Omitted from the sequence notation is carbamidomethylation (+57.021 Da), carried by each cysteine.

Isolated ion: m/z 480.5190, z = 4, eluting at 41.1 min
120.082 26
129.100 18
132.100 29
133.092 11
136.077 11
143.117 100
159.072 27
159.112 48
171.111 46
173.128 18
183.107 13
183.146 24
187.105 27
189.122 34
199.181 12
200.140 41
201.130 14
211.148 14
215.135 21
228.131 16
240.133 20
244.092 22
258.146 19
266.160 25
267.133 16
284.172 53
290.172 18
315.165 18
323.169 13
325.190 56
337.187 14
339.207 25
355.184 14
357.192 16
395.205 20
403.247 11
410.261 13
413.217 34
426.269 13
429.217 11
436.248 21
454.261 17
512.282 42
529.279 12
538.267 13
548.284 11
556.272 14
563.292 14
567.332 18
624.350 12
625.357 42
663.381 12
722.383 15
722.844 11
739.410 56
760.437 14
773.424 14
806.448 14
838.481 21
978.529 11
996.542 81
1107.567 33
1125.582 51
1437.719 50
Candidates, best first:
* AVSVPINIEGTVNLVEHK	0.99
Modifications: none
Elemental formula: C85H143N23O27
Precursor error: -2.9 ppm
Bonds covered: 11 of 17
Precursor neutral mass: 1918.047 Da
Marked peaks: 284.172 = y(2), 413.217 = y(3), 512.282 = y(4), 625.357 = y(5), 739.410 = y(6), 838.481 = y(7), 996.542 = y(9), 1125.582 = y(10), 563.292 = y(10)++, 171.111 = b(2), 258.146 = b(3), 454.261 = b(5), 129.100 = y(1)-H2O, 266.160 = y(2)-H2O, 395.205 = y(3)-H2O, 722.383 = y(6)-NH3, 978.529 = y(9)-H2O, 1107.567 = y(10)-H2O, 773.424 = y(14)-NH3++, 240.133 = b(3)-H2O, 339.207 = b(4)-H2O, 436.248 = b(5)-H2O, 663.381 = b(7)-H2O, 143.117 = a(2), 426.269 = a(5), 159.112 = internal VS-CO, 187.105 = internal VS, 315.165 = internal TVN

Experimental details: Organism of origin: Ornithodoros moubata. Protein cleavage by trypsin. Instrument = TripleTOF 6600.